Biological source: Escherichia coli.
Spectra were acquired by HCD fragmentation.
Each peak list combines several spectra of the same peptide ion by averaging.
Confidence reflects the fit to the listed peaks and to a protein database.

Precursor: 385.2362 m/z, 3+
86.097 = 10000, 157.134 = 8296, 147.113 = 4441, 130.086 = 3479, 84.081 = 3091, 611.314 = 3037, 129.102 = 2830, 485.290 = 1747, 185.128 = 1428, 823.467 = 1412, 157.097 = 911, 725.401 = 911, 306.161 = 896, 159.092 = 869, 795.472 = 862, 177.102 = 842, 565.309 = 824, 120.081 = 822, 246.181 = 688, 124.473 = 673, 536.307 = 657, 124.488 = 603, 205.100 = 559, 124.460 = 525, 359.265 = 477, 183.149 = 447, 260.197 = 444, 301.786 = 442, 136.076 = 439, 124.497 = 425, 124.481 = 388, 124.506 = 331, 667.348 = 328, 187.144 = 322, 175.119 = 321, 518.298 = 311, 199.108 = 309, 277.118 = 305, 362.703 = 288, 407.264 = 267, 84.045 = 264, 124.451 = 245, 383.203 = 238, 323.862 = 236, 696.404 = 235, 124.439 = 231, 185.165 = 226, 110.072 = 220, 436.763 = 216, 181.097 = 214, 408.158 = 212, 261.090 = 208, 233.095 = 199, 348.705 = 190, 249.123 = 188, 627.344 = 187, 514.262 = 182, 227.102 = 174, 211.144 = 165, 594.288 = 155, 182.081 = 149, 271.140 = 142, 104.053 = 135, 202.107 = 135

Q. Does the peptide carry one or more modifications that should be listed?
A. No, there is none to report.

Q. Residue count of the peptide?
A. Its length is 10 residues.

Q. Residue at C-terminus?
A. Residue: lysine (K).

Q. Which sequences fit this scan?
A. ALPERLDLVK
Confidence: 0.99
Other possibilities: none in contention

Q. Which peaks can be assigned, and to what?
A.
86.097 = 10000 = imm. L/I, 157.134 = 8296 = a2, 147.113 = 4441 = y1, 130.086 = 3479 = y1-NH3, 84.081 = 3091 = imm. K-NH3, 611.314 = 3037 = PERLD internal, 129.102 = 2830 = y1-H2O, 485.290 = 1747 = y8++, 185.128 = 1428 = b2, 823.467 = 1412 = ?, 157.097 = 911 = ?, 725.401 = 911 = ?, 306.161 = 896 = ?, 159.092 = 869 = ?, 795.472 = 862 = ?, 177.102 = 842 = ?, 565.309 = 824 = ?, 120.081 = 822 = ?, 246.181 = 688 = y2, 124.473 = 673 = ?, 536.307 = 657 = ?, 124.488 = 603 = ?, 205.100 = 559 = ?, 124.460 = 525 = ?, 359.265 = 477 = y3, 183.149 = 447 = LP-CO internal, 260.197 = 444 = ?, 301.786 = 442 = ?, 136.076 = 439 = ?, 124.497 = 425 = ?, 124.481 = 388 = ?, 124.506 = 331 = ?, 667.348 = 328 = ?, 187.144 = 322 = ?, 175.119 = 321 = ?, 518.298 = 311 = ?, 199.108 = 309 = PE-CO internal, 277.118 = 305 = ?, 362.703 = 288 = ?, 407.264 = 267 = ?, 84.045 = 264 = imm. E-H2O, 124.451 = 245 = ?, 383.203 = 238 = PER internal, 323.862 = 236 = y8+++, 696.404 = 235 = ?, 124.439 = 231 = ?, 185.165 = 226 = ?, 110.072 = 220 = ?, 436.763 = 216 = y7++, 181.097 = 214 = ?, 408.158 = 212 = ?, 261.090 = 208 = ?, 233.095 = 199 = ?, 348.705 = 190 = ?, 249.123 = 188 = ?, 627.344 = 187 = ?, 514.262 = 182 = ERLD internal, 227.102 = 174 = PE internal, 211.144 = 165 = LP internal, 594.288 = 155 = ?, 182.081 = 149 = ?, 271.140 = 142 = ?, 104.053 = 135 = ?, 202.107 = 135 = ?